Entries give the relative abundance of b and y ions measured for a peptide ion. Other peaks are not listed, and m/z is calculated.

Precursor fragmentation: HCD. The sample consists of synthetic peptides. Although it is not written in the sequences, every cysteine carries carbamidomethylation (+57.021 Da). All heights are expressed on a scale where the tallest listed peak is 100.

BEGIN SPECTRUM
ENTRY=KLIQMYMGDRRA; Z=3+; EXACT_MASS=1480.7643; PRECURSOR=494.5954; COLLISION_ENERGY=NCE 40
201.632 <57%> <y3++>; 242.186 <14%> <b2+>; 246.156 <21%> <y2+>; 259.146 <1%> <y4++>; 287.656 <4%> <y5++>; 353.177 <6%> <y6++>; 355.270 <4%> <b3+>; 402.257 <81%> <y3+>; 434.708 <16%> <y7++>; 483.329 <2%> <b4+>;
500.229 <29%> <y8++>; 517.284 <2%> <y4+>; 564.258 <65%> <y9++>; 614.369 <3%> <b5+>; 618.815 <2%> <b10++>; 620.800 <100%> <y10++>; 677.342 <71%> <y11++>; 705.346 <4%> <y6+>; 868.409 <10%> <y7+>; 999.450 <7%> <y8+>;
1127.508 <3%> <y9+>
END SPECTRUM

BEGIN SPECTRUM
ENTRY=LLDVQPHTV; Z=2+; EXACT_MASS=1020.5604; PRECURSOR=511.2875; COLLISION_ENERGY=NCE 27
118.086 <1%> <y1+>; 219.134 <2%> <y2+>; 227.175 <31%> <b2+>; 340.690 <1%> <y6++>; 342.202 <20%> <b3+>; 356.193 <5%> <y3+>; 402.224 <1%> <b7++>; 441.271 <4%> <b4+>; 452.748 <1%> <b8++>; 453.246 <40%> <y4+>;
454.745 <4%> <y8++>; 569.329 <3%> <b5+>; 581.304 <11%> <y5+>; 680.373 <14%> <y6+>; 795.400 <100%> <y7+>; 803.441 <1%> <b7+>; 908.484 <19%> <y8+>
END SPECTRUM

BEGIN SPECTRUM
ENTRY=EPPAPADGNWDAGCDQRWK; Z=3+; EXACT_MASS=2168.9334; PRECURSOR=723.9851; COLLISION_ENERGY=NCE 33
147.113 <4%> <y1+>; 227.103 <7%> <b2+>; 309.180 <1%> <y4++>; 324.155 <1%> <b3+>; 333.192 <4%> <y2+>; 395.193 <2%> <b4+>; 446.708 <2%> <y6++>; 475.219 <4%> <y7++>; 489.293 <3%> <y3+>; 510.738 <11%> <y8++>;
568.251 <3%> <y9++>; 617.352 <33%> <y4+>; 661.291 <6%> <y10++>; 718.312 <3%> <y11++>; 732.379 <5%> <y5+>; 746.823 <25%> <y12++>; 804.336 <23%> <y13++>; 839.855 <17%> <y14++>; 888.381 <100%> <y15++>; 892.409 <9%> <y6+>;
923.900 <13%> <y16++>; 949.431 <22%> <y7+>; 972.426 <25%> <y17++>; 1020.468 <34%> <y8+>; 1135.495 <20%> <y9+>; 1321.574 <7%> <y10+>; 1435.617 <2%> <y11+>; 1492.639 <6%> <y12+>; 1607.666 <4%> <y13+>; 1678.703 <1%> <y14+>;
1775.755 <1%> <y15+>
END SPECTRUM

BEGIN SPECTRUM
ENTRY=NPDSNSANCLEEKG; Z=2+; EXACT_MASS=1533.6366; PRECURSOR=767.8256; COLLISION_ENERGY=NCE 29
204.134 <43%> <y2+>; 212.103 <52%> <b2+>; 333.177 <41%> <y3+>; 462.219 <49%> <y4+>; 710.804 <100%> <y13++>; 735.334 <60%> <y6+>; 849.377 <73%> <y7+>; 920.414 <66%> <y8+>; 1007.446 <65%> <y9+>; 1208.521 <94%> <y11+>;
1323.548 <34%> <y12+>
END SPECTRUM

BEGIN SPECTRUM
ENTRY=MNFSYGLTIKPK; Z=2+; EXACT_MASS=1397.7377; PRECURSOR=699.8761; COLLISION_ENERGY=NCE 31
147.113 <6%> <y1+>; 244.166 <56%> <y2+>; 246.091 <100%> <b2+>; 372.261 <29%> <y3+>; 393.159 <23%> <b3+>; 460.284 <4%> <y8++>; 480.191 <7%> <b4+>; 485.345 <8%> <y4+>; 503.800 <4%> <y9++>; 577.334 <13%> <y10++>;
586.392 <20%> <y5+>; 634.356 <11%> <y11++>; 643.254 <1%> <b5+>; 699.476 <26%> <y6+>; 700.276 <1%> <b6+>; 756.498 <54%> <y7+>; 813.360 <2%> <b7+>; 914.408 <2%> <b8+>; 919.561 <42%> <y8+>; 1006.593 <59%> <y9+>;
1153.662 <38%> <y10+>; 1267.704 <9%> <y11+>
END SPECTRUM

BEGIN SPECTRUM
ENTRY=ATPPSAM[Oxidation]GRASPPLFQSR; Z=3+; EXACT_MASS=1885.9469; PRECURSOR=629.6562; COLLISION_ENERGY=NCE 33
173.092 <10%> <b2+>; 175.119 <7%> <y1+>; 390.210 <1%> <y3+>; 422.737 <8%> <y7++>; 537.278 <4%> <y4+>; 608.333 <7%> <y11++>; 650.362 <3%> <y5+>; 681.851 <3%> <y12++>; 717.370 <9%> <y13++>; 747.415 <9%> <y6+>;
760.886 <28%> <y14++>; 809.412 <100%> <y15++>; 844.468 <8%> <y7+>; 857.938 <41%> <y16++>; 931.500 <2%> <y8+>; 1002.537 <3%> <y9+>
END SPECTRUM